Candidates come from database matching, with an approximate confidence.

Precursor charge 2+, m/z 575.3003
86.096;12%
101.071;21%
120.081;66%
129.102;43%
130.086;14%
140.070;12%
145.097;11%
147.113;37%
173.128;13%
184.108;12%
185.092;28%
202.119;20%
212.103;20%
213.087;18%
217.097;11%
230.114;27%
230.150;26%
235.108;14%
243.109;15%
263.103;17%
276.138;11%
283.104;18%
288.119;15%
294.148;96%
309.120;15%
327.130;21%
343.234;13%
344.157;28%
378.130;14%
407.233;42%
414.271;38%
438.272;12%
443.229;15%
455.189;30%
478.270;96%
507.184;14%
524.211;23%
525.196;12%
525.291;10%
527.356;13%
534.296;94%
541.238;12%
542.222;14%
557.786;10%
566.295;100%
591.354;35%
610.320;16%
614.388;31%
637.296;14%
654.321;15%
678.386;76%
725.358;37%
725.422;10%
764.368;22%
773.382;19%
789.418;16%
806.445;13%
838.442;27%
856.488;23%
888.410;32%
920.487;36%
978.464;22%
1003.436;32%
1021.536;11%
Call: QTNQSIAIM(ox)K
Probability correct: 99%
PTMs: oxidation on M9 | Calculated mass: 1148.5860 Da | Error: +0.1 ppm | Matched intensity: 65% | Bonds covered: 9 of 9 | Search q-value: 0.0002 | Precursor neutral mass: 1148.586 Da | Specificity: one end was not made by the enzyme | Residues the ladder does not order: none
Annotated peaks: 147.11 [y1+]; 294.15 [y2+]; 407.23 [y3+]; 478.27 [y4+]; 591.35 [y5+]; 678.39 [y6+]; 806.45 [y7+]; 920.49 [y8+]; 1021.54 [y9+]; 230.11 [b2+]; 344.16 [b3+]; 129.10 [y1-H2O+]; 130.09 [y1-NH3+]; 230.15 [y2-CH4SO+]; 276.14 [y2-H2O+]; 343.23 [y3-CH4SO+]; 414.27 [y4-CH4SO+]; 527.36 [y5-CH4SO+]; 614.39 [y6-CH4SO+]; 789.42 [y7-NH3+]; 856.49 [y8-CH4SO+]; 212.10 [b2-H2O+]; 213.09 [b2-NH3+]; 327.13 [b3-NH3+]; 455.19 [b4-NH3+]; 541.24 [b5-H2O+]; 542.22 [b5-NH3+]; 654.32 [b6-H2O+]; 725.36 [b7-H2O+]; 838.44 [b8-H2O+]; 101.07 [a1+]; 202.12 [a2+]; 566.30 [precursor-H2O++]; 243.11 [NQ internal]; 443.23 [NQSI internal]; 86.10 [imm. L/I]

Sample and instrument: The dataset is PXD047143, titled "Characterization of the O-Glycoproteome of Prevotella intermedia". The biological material was derived from Prevotella intermedia ATCC 25611 = DSM 20706. Sample details: strain: ATCC 25611. Proteolytic enzyme: trypsin. Spectrometer: Orbitrap Fusion Lumos.